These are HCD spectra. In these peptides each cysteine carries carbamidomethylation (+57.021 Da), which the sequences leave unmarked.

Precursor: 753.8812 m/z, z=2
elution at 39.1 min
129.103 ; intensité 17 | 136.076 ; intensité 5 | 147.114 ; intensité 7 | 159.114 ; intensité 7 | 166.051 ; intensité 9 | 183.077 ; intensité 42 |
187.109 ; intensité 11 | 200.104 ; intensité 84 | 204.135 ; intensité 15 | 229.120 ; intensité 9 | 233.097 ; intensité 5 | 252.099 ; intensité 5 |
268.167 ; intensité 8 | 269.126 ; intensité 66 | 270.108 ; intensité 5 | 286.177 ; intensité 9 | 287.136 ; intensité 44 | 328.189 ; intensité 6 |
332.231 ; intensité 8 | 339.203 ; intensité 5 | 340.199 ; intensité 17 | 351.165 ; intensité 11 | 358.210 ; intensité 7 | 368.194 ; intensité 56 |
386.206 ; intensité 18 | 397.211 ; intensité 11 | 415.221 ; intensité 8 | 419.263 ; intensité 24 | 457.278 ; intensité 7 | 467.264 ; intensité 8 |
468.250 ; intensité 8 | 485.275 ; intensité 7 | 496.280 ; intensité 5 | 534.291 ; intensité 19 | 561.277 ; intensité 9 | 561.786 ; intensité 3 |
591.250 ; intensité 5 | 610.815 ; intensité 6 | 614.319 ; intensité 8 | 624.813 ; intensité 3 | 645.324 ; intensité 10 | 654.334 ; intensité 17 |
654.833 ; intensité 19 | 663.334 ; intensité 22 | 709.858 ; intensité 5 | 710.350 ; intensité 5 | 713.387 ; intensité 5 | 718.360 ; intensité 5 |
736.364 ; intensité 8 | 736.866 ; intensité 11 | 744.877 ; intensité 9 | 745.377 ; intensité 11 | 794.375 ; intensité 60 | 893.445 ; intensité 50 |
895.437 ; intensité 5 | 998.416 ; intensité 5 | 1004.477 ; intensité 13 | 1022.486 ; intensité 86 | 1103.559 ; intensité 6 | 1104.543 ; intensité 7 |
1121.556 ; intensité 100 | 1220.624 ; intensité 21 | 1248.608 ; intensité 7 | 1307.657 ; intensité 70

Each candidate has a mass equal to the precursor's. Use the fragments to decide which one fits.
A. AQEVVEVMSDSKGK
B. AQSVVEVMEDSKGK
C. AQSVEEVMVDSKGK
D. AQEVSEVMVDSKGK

Candidate B. Matched fragment ions of the b and y series: 9 for A, 22 for B, 15 for C and 9 for D.

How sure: 99%
Explained peaks:
* 129.103 = y1-H2O
* 147.114 = y1
* 183.077 = b2-NH3
* 187.109 = y2-NH3
* 200.104 = b2
* 204.135 = y2
* 229.120 = int. VE
* 268.167 = int. SVV-H2O
* 269.126 = b3-H2O
* 270.108 = b3-NH3
* 286.177 = int. SVV
* 287.136 = b3
* 328.189 = int. VVE
* 332.231 = y3
* 358.210 = a4
* 368.194 = b4-H2O
* 386.206 = b4
* 415.221 = int. SVVE
* 419.263 = y4
* 457.278 = a5
* 467.264 = b5-H2O
* 468.250 = b5-NH3
* 485.275 = b5
* 534.291 = y5
* 561.277 = y10++
* 610.815 = y11++
* 614.319 = b6
* 645.324 = y6-H2O
* 654.334 = y12++
* 654.833 = y12++ 13C
* 663.334 = y6
* 713.387 = b7
* 718.360 = y13++
* 744.877 = p-H2O++
* 745.377 = p-H2O++ 13C
* 794.375 = y7
* 893.445 = y8
* 1004.477 = y9-H2O
* 1022.486 = y9
* 1121.556 = y10
* 1220.624 = y11
* 1307.657 = y12